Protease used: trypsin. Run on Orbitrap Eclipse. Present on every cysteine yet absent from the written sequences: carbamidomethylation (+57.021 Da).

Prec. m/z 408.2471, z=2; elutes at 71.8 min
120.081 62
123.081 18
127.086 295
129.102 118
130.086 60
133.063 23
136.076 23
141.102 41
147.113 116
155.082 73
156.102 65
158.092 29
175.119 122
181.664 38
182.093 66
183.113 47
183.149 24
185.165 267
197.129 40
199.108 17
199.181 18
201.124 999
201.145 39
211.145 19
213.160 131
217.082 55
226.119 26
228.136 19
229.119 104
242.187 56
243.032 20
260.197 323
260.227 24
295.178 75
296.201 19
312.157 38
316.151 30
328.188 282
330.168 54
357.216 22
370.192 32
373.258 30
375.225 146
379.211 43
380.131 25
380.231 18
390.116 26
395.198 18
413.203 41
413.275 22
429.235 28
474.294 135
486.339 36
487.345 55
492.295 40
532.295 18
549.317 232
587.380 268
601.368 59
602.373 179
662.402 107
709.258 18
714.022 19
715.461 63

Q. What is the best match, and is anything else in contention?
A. DIIVDLK
ID confidence: high, 98%

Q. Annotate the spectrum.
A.
y1-18	129.102
y1-17	130.086
y1	147.113
a2	201.124
b2	229.119
y2-18	242.187
y2	260.197
y3-18	357.216
y3	375.225
y4	474.294
y5	587.380
Probably co-isolated: VLDLVVR (2+, m/z 407.26): y1 175.119, b2 213.160, b3 328.188, y3 373.258, y4 486.339, y5 601.368